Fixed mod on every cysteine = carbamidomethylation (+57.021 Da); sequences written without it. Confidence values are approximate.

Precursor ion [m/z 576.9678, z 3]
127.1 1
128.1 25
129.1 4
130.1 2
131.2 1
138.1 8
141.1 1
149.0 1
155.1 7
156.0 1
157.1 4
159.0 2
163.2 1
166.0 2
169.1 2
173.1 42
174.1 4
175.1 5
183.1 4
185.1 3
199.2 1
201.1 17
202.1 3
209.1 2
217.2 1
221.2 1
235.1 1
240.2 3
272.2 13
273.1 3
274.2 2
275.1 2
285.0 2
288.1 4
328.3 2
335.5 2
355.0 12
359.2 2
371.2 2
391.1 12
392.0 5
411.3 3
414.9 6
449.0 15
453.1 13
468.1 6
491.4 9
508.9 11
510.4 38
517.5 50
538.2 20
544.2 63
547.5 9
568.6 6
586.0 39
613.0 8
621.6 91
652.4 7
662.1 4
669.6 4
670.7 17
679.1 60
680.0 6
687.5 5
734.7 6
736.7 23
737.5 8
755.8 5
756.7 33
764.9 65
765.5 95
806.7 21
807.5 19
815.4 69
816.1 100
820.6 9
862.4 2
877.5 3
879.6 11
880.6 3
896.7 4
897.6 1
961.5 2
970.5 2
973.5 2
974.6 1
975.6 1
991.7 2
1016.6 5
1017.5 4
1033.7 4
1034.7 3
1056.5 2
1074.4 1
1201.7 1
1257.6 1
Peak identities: 621.6 is y10²⁺, 815.4 is y14²⁺, 764.9 is y13²⁺, 544.2 is y14³⁺, 679.1 is y11²⁺, 517.5 is y8²⁺, 173.1 is a2, 586.0 is y9²⁺, 510.4 is y13³⁺, 736.7 is y12²⁺, 806.7 is y14-H2O²⁺ or y14-NH3²⁺, 538.2 is y4-H2O or y14-H2O³⁺, 201.1 is b2, 449.0 is y7²⁺, 453.1 is y11³⁺, 272.2 is y2, 391.1 is y9³⁺, 355.0 is b4-H2O, 879.6 is y7-NH3, 491.4 is y12³⁺, 652.4 is y5-NH3, 1016.6 is y8-NH3, 175.1 is y1, 157.1 is y1-H2O, 896.7 is y7, 1017.5 is y8-NH3 13C, 1033.7 is y8, 183.1 is b2-H2O, 880.6 is y7-NH3 13C, 411.3 is y3-NH3, 240.2 is b3-H2O, 897.6 is y7 13C
Best match: VTGDDAHHNLLQRPR
Conf.: secure, 99%
Mods: none
Calculated mass: 1727.8816 Da
Precursor error: +0.0 ppm
Explained intensity: 60%
Protein: Cytochrome bc1 complex cytochrome b subunit (MSMEG_4263, A0R052)
Protein positions: 354-368
Neutral mass: 1727.882 Da
Order not shown by the fragments: N9-R13

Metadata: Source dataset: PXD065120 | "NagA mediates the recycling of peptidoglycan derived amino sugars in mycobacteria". Species sampled: Mycolicibacterium smegmatis. Sample conditions: material: whole cells; medium: Middlebrook 7H9; time: mid-exponential phase (OD600 0.8); genotype: wild type. enzyme=trypsin. Instrument for these spectra: Orbitrap Fusion. Expect fragment mass errors of up to 0.5 m/z.